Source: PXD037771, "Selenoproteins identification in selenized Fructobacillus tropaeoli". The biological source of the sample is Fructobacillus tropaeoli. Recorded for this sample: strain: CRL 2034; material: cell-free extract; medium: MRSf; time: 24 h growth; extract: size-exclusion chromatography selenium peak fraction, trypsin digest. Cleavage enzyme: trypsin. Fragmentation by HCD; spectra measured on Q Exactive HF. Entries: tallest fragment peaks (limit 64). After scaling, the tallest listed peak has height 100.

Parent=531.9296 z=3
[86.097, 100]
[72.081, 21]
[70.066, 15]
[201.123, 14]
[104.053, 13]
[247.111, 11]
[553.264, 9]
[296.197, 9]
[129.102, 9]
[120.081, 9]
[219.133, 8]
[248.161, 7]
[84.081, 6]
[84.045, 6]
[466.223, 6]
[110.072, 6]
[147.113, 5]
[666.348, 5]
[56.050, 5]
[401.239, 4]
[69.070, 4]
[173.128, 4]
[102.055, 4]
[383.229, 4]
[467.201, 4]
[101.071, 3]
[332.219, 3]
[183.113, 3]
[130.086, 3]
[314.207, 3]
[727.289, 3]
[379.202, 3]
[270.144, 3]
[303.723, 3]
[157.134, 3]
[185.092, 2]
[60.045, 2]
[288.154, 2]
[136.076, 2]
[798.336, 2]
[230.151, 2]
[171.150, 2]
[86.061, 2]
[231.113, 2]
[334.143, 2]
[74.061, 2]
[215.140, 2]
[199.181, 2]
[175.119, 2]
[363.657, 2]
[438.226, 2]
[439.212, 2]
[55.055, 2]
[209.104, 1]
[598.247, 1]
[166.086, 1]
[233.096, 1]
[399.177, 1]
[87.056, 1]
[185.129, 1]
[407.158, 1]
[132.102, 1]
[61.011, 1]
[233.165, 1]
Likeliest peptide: QFAHMEAIISSMTK
Certainty: high
PTMs: none | Chemical formula: C69H112N18O21S2 | Precursor mass error: -1.3 ppm | Cleavages seen: 5 of 13 | Protein: Signal recognition particle protein (ffh, A0ABN9YNE9) | Location: 381-394 | Taxon: Fructobacillus tropaeoli | Stretches of unproven order: Q1-I8
Fragment ions: immonium L/I 86.10, IS internal 201.12, immonium M 104.05, y5 553.26, IIS-H2O internal 296.20, y1-H2O 129.10, immonium F 120.08, y2 248.16, immonium K-NH3 84.08, immonium E-H2O 84.05, b4-H2O 466.22, immonium H 110.07, y1 147.11, y6 666.35, IISS internal 401.24, IS-CO internal 173.13, immonium E 102.06, b4-NH3 467.20, a1 101.07, IS-H2O internal 183.11, y1-NH3 130.09, IIS internal 314.21, b6-NH3 727.29, y3 379.20, ISS-H2O internal 270.14, AI-CO internal 157.13, immonium S 60.05, ISS internal 288.15, y2-H2O 230.15, y1++ 74.06, b6-H2O++ 363.66, AH internal 209.10, b5-NH3 598.25, MT internal 233.10, b7-H2O++ 399.18, AI internal 185.13, SSMT internal 407.16